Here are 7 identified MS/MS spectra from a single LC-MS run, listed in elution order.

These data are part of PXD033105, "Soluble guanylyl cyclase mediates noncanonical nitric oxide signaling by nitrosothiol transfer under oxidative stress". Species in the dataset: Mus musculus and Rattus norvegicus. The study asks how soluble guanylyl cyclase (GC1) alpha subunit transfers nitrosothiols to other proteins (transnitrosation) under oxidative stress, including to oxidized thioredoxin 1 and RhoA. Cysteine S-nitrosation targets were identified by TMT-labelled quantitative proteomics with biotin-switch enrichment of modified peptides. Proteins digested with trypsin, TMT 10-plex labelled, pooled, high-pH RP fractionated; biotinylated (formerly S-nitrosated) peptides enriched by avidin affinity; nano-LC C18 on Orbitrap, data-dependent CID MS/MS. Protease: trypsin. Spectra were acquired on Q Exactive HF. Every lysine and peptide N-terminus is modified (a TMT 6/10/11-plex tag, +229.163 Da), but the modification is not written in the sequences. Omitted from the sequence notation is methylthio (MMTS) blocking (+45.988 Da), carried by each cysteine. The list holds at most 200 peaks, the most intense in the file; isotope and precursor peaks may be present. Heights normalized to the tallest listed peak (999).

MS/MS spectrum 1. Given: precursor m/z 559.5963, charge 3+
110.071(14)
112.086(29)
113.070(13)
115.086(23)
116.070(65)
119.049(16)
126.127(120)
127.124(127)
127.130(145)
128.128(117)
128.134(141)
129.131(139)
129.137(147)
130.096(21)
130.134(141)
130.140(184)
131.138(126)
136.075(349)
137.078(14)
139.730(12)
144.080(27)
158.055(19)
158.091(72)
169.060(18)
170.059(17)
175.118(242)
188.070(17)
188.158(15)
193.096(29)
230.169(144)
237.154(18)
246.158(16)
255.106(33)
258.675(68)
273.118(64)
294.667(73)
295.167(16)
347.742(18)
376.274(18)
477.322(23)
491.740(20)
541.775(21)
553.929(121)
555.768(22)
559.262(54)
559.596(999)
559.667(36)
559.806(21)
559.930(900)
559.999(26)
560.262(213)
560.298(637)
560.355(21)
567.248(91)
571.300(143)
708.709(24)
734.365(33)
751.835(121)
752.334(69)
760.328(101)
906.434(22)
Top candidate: SRDYSGSQGGYDR (0.90)
PTMs: only the fixed ones; Intensity explained: 76%
Annotation:
ion	m/z
y1	175.12
y5	567.25
b2^2	237.15
b3^2	294.67
b7^2	491.74
b8^2	555.77
b12^2	751.84
y1-NH3	158.09
y2-NH3	273.12
b3-NH3	571.30
b4-NH3	734.37
precursor^3	559.60
immonium R-NH3	112.09
immonium Y	136.08
intact tag	230.17
reporter	126.13
reporter	127.12
reporter	127.13
reporter	128.13
reporter	128.13
reporter	129.13
reporter	129.14
reporter	130.13
reporter	130.14
reporter	131.14
immonium Y isotope	137.08
b3^2 isotope	295.17
precursor^3 isotope	559.93
precursor^3 2nd isotope	560.26
b12^2 isotope	752.33

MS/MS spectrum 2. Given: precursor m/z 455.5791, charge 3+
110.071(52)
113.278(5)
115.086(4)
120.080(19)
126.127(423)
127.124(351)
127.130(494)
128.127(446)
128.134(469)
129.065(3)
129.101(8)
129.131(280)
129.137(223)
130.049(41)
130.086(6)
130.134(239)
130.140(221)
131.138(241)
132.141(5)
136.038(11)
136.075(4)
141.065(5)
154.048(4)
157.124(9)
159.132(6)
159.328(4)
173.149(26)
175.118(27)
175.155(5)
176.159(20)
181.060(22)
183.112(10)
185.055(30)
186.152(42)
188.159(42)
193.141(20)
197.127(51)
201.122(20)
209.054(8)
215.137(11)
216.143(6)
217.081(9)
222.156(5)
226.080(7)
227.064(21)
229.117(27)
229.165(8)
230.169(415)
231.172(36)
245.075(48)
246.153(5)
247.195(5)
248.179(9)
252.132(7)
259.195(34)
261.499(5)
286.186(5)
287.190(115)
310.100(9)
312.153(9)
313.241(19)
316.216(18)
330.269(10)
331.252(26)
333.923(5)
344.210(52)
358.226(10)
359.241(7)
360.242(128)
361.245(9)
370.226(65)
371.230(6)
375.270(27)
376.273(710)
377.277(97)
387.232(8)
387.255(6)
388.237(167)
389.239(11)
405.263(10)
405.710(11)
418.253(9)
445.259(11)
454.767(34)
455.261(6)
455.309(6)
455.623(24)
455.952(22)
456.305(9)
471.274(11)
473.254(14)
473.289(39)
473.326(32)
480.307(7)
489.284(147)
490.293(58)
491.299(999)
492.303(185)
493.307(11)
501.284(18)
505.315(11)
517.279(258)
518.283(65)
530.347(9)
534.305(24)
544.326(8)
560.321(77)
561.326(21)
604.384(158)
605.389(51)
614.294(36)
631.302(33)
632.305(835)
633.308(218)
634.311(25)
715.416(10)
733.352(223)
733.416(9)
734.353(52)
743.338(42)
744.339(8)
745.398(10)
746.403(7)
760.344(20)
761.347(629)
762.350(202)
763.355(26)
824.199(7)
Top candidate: GTEDELDK (0.99)
PTMs: only the fixed ones; Intensity explained: 88%
Annotation:
ion	m/z
y1	376.27
y2	491.30
y2^2	246.15
y3	604.38
b1	287.19
b2	388.24
b3	517.28
b4	632.31
b5	761.35
y2-H2O	473.29
y4-H2O	715.42
b2-H2O	370.23
b4-H2O	614.29
b5-H2O	743.34
a1	259.20
a2	360.24
a3	489.28
a5	733.35
int(LD-CO)	201.12
int(ED-CO)	217.08
int(ED-H2O)	227.06
int(LD)	229.12
int(ED)	245.08
intact tag	230.17
reporter	126.13
reporter	127.12
reporter	127.13
reporter	128.13
reporter	128.13
reporter	129.13
reporter	129.14
reporter	130.13
reporter	130.14
reporter	131.14
reporter isotope	132.14
intact tag isotope	231.17
a2 isotope	361.25
b2-H2O isotope	371.23
y1 isotope	377.28
b2 isotope	389.24
y2 isotope	492.30
y2 2nd isotope	493.31
b3 isotope	518.28
y3 isotope	605.39
b4 isotope	633.31
b4 2nd isotope	634.31
a5 isotope	734.35
b5-H2O isotope	744.34
b5 isotope	762.35
b5 2nd isotope	763.36

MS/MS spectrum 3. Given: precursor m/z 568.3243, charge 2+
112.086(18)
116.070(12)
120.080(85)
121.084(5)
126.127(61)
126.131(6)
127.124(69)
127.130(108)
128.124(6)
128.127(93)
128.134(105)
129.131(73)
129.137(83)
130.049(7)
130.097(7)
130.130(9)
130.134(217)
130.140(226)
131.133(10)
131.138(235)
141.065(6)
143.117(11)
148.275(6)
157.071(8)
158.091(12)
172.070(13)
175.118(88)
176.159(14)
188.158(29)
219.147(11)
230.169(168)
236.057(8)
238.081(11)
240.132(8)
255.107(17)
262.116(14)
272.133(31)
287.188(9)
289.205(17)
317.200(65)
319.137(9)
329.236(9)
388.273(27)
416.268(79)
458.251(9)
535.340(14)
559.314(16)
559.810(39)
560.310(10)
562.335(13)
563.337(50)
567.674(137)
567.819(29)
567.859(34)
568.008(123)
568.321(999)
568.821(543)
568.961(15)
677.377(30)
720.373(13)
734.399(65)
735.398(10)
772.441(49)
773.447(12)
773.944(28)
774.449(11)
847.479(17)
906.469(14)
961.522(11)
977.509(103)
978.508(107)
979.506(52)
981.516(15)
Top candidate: SVFNGLNR (0.99)
PTMs: only the fixed ones; Intensity explained: 80%; Protein match: Decorin (Dcn, Q01129); Protein's organism: Rattus norvegicus
Annotation:
ion	m/z
y1	175.12
y6	720.37
b1	317.20
b2	416.27
b3	563.34
b4	677.38
b5	734.40
b6	847.48
b7	961.52
y1-NH3	158.09
y2-NH3	272.13
a1	289.21
a2	388.27
a3	535.34
precursor-H2O^2	559.31
precursor-NH3^2	559.81
precursor^2	568.32
int(NG)	172.07
int(FN)	262.12
int(FNG)	319.14
immonium R-NH3	112.09
immonium F	120.08
intact tag	230.17
reporter	126.13
reporter	126.13
reporter	127.12
reporter	127.13
reporter	128.12
reporter	128.13
reporter	128.13
reporter	129.13
reporter	129.14
reporter	130.13
reporter	130.13
reporter	130.14
reporter	131.13
reporter	131.14
immonium F isotope	121.08
precursor-NH3^2 isotope	560.31
precursor^2 isotope	568.82
b5 isotope	735.40

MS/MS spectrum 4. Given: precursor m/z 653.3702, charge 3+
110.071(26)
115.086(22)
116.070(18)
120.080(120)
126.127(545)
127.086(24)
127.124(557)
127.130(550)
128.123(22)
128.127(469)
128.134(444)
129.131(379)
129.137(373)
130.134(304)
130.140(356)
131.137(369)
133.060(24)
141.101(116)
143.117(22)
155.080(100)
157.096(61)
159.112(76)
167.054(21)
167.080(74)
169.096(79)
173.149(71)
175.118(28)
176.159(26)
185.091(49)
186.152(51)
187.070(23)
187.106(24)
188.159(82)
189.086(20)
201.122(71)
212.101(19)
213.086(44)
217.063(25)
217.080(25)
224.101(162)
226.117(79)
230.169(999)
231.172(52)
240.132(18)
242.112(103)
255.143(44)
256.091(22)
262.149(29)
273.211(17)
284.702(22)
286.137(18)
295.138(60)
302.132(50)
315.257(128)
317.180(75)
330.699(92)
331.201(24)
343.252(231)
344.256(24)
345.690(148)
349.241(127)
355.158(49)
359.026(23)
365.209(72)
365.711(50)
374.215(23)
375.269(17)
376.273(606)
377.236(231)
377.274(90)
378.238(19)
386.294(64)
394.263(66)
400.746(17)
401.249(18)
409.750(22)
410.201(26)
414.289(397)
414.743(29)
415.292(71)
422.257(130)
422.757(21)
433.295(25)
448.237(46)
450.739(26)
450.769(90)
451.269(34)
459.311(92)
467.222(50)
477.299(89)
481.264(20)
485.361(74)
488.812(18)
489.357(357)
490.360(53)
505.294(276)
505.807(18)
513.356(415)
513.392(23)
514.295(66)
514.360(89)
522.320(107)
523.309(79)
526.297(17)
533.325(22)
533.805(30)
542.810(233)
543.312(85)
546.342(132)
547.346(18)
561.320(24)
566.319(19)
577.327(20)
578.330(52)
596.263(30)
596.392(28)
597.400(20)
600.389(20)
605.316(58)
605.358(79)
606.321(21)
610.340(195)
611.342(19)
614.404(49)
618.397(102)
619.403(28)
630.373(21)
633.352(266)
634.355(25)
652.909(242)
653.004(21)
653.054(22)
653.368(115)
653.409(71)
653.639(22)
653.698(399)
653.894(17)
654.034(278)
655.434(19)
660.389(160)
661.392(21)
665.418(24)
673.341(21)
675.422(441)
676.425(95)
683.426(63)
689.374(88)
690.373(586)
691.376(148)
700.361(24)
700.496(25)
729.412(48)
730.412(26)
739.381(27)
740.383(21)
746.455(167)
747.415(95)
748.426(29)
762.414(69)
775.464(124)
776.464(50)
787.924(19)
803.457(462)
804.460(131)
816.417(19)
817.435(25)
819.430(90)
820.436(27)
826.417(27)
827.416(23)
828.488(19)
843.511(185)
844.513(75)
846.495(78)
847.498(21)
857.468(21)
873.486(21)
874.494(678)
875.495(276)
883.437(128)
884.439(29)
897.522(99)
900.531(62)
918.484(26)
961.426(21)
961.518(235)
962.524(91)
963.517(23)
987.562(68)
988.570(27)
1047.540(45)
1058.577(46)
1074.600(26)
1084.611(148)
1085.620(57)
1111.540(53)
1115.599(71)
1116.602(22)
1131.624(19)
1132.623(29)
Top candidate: FQQGIAPSGPAGELK (0.99)
PTMs: only the fixed ones; Intensity explained: 65%; Protein match: Nucleobindin-2 (Nucb2, Q9JI85); Protein's organism: Rattus norvegicus
Annotation:
ion	m/z
y1	376.27
y2	489.36
y3	618.40
y4	675.42
y5	746.46
y6	843.51
y6^2	422.26
y7	900.53
y7^2	450.77
y8	987.56
y9	1084.61
y9^2	542.81
y10^2	578.33
b1	377.24
b2	505.29
b3	633.35
b4	690.37
b5	803.46
b6	874.49
b8	1058.58
b9	1115.60
y3-H2O	600.39
y9-H2O^2	533.81
b4-NH3	673.34
b6-NH3	857.47
a1	349.24
a2	477.30
a3	605.36
a5	775.46
a6	846.50
precursor^3	653.37
int(GP-CO)	127.09
int(AP-CO)	141.10
int(GP)	155.08
int(PS-CO)	157.10
int(PS-H2O)	167.08
int(AP)	169.10
int(PS)	185.09
int(GE)	187.07
int(PSG-H2O)	224.10
int(GPA)	226.12
int(PSG)	242.11
int(PAGE)	355.16
int(PSGPA)	410.20
int(PSGPAG)	467.22
immonium F	120.08
intact tag	230.17
reporter	126.13
reporter	127.12
reporter	127.13
reporter	128.12
reporter	128.13
reporter	128.13
reporter	129.13
reporter	129.14
reporter	130.13
reporter	130.14
reporter	131.14
intact tag isotope	231.17
y1 isotope	377.27
b1 isotope	378.24
y6^2 isotope	422.76
y7^2 isotope	451.27
y2 isotope	490.36
y9^2 isotope	543.31
y3 isotope	619.40
b3 isotope	634.36
y4 isotope	676.43
b4 isotope	691.38
a5 isotope	776.46
b5 isotope	804.46
y6 isotope	844.51
a6 isotope	847.50
b6 isotope	875.50
y8 isotope	988.57
y9 isotope	1085.62
b9 isotope	1116.60

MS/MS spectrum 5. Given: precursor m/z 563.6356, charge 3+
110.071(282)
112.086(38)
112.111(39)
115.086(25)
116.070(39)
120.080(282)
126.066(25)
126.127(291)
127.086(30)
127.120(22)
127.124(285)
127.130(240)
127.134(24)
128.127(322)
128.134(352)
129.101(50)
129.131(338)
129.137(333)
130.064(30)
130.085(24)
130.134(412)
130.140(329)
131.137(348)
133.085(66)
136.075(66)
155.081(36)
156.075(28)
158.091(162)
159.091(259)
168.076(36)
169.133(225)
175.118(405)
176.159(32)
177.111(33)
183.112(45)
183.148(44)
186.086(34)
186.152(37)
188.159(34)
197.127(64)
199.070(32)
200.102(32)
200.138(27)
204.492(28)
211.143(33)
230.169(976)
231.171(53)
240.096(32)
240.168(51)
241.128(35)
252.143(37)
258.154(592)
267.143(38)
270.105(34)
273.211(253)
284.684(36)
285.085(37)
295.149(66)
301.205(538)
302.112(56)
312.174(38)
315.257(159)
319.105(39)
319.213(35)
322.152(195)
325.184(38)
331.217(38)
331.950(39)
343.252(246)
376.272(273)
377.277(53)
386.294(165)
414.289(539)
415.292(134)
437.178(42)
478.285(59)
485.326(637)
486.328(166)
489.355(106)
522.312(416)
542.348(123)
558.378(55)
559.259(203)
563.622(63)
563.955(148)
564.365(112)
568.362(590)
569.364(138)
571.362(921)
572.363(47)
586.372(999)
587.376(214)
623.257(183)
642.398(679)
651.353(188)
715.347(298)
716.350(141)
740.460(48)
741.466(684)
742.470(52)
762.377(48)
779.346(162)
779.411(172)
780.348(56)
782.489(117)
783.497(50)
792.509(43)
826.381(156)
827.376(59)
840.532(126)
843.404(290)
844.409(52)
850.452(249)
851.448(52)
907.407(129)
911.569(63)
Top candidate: AIATPVQGVWDM[+15.9949]R (0.99)
PTMs: oxidation on M12; Intensity explained: 61%
Annotation:
ion	m/z
y1	175.12
y2	322.15
y3	437.18
y4	623.26
y6	779.35
y7	907.41
b1	301.21
b2	414.29
b3	485.33
b4	586.37
b6	782.49
y1-NH3	158.09
y2-CH4SO	258.15
y4-CH4SO	559.26
y6-CH4SO	715.35
y7-CH4SO	843.40
b4-H2O	568.36
a1	273.21
a2	386.29
a4	558.38
int(PVQ)	325.18
immonium R-NH3	112.09
immonium W	159.09
intact tag	230.17
reporter	126.13
reporter	127.12
reporter	127.12
reporter	127.13
reporter	127.13
reporter	128.13
reporter	128.13
reporter	129.13
reporter	129.14
reporter	130.13
reporter	130.14
reporter	131.14
intact tag isotope	231.17
b2 isotope	415.29
b3 isotope	486.33
b4-H2O isotope	569.36
b4 isotope	587.38
y6-CH4SO isotope	716.35
y6 isotope	780.35
b6 isotope	783.50
y7-CH4SO isotope	844.41

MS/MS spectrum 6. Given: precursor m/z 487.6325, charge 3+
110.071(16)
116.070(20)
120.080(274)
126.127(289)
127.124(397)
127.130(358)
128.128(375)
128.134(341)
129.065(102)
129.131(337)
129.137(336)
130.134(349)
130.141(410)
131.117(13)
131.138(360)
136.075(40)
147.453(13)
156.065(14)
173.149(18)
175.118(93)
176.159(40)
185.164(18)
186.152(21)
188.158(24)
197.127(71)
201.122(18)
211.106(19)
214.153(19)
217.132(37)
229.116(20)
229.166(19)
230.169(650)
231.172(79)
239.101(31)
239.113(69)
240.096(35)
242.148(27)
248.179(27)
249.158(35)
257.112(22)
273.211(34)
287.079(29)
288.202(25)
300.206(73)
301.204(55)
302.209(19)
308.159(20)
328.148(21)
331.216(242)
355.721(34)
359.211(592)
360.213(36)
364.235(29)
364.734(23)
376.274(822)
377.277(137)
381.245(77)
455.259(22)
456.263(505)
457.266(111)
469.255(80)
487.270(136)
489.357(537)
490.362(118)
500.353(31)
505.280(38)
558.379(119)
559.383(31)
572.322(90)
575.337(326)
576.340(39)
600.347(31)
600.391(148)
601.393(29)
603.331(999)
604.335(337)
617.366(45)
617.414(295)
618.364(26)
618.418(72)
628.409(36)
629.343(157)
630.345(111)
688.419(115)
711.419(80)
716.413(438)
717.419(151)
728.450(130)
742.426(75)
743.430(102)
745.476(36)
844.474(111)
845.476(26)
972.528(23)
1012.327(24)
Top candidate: EPFLQQLK (0.99)
PTMs: only the fixed ones; Intensity explained: 81%
Annotation:
ion	m/z
y1	376.27
y2	489.36
y3	617.41
y4	745.48
b1	359.21
b2	456.26
b3	603.33
b4	716.41
b5	844.47
b6	972.53
y3-NH3	600.39
y4-NH3	728.45
a1	331.22
a3	575.34
a4	688.42
int(LQ-CO)	214.15
int(LQ)	242.15
immonium F	120.08
intact tag	230.17
reporter	126.13
reporter	127.12
reporter	127.13
reporter	128.13
reporter	128.13
reporter	129.13
reporter	129.14
reporter	130.13
reporter	130.14
reporter	131.14
intact tag isotope	231.17
b1 isotope	360.21
y1 isotope	377.28
b2 isotope	457.27
y2 isotope	490.36
a3 isotope	576.34
y3-NH3 isotope	601.39
b3 isotope	604.34
y3 isotope	618.42
b4 isotope	717.42
b5 isotope	845.48

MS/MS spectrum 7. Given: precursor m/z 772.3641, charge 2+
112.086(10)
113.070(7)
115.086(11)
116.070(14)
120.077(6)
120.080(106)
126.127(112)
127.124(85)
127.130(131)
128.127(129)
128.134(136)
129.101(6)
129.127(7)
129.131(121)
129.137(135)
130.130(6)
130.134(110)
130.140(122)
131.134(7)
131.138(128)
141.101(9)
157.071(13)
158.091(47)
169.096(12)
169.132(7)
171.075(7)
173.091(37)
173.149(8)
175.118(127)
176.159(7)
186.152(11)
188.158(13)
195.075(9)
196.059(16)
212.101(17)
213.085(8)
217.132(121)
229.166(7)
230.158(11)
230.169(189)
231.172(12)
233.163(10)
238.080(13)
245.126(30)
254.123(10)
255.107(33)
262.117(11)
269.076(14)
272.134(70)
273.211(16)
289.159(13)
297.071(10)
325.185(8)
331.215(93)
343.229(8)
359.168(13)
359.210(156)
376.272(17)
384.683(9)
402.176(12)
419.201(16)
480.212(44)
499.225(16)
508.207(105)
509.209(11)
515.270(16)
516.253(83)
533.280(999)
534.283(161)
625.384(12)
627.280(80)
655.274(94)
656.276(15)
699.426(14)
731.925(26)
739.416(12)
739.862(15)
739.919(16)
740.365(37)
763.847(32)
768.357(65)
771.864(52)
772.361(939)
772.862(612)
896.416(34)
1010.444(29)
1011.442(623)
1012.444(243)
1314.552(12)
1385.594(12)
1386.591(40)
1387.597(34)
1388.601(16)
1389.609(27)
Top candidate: ECFLQDPFNR (0.99)
PTMs: only the fixed ones; Intensity explained: 90%
Annotation:
ion	m/z
y1	175.12
y2	289.16
y4	533.28
b1	359.21
b2	508.21
b3	655.27
b4	768.36
b5	896.42
b6	1011.44
y1-NH3	158.09
y2-NH3	272.13
y3-NH3	419.20
y4-H2O	515.27
y4-NH3	516.25
a1	331.22
a2	480.21
a3	627.28
a4	740.37
precursor-NH3^2	763.85
precursor^2	772.36
int(DP)	213.09
int(PF-CO)	217.13
int(PF)	245.13
int(FN)	262.12
int(CF-CO)	269.08
int(CF)	297.07
int(PFN)	359.17
immonium R-NH3	112.09
immonium F	120.08
intact tag	230.17
reporter	126.13
reporter	127.12
reporter	127.13
reporter	128.13
reporter	128.13
reporter	129.13
reporter	129.13
reporter	129.14
reporter	130.13
reporter	130.13
reporter	130.14
reporter	131.13
reporter	131.14
intact tag isotope	231.17
b2 isotope	509.21
y4 isotope	534.28
b3 isotope	656.28
precursor^2 isotope	772.86
b6 isotope	1012.44